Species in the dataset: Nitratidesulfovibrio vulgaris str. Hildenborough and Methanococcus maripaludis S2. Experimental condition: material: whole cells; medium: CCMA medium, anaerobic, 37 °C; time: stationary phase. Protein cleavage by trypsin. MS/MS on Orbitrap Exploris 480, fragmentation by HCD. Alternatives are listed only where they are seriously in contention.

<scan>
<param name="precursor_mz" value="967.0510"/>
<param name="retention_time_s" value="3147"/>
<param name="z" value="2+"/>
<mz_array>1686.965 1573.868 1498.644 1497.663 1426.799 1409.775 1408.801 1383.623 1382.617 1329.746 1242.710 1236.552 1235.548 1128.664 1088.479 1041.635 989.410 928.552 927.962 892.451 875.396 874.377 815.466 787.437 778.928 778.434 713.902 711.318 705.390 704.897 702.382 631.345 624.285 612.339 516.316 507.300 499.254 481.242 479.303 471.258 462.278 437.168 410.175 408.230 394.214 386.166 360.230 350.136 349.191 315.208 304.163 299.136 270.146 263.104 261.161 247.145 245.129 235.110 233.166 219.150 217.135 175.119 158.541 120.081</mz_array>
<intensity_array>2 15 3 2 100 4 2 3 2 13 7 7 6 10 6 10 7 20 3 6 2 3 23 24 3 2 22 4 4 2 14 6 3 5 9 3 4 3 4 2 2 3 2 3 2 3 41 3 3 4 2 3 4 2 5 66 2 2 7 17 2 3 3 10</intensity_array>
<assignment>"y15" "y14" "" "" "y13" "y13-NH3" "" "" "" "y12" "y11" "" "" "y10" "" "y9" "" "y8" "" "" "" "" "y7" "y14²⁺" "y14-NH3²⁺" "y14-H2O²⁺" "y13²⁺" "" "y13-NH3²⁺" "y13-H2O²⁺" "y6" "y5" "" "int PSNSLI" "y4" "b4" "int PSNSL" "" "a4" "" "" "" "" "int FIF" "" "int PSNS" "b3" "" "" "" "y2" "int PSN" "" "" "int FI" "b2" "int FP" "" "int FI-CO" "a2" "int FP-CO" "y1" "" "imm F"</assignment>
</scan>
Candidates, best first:
1. VFIFPSNSLILADLVER (99%)
PTMs: none | Chemical formula: C91H145N21O25 | Calculated mass: 1932.0720 Da | Explained intensity: 83% | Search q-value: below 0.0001 | From protein: Conserved hypothetical archaeal protein (MMP0312, Q6M0F9) | Protein positions: 4-20 | Protein's organism: Methanococcus maripaludis | Measured neutral mass: 1932.087 Da
Probable second peptide in the scan: ISSFDFFVDYSGSMAMK [z=2] - y3 349.19, y6 624.29, y7 711.32, y9 989.41, y10 1088.48, y11 1235.55, y12 1382.62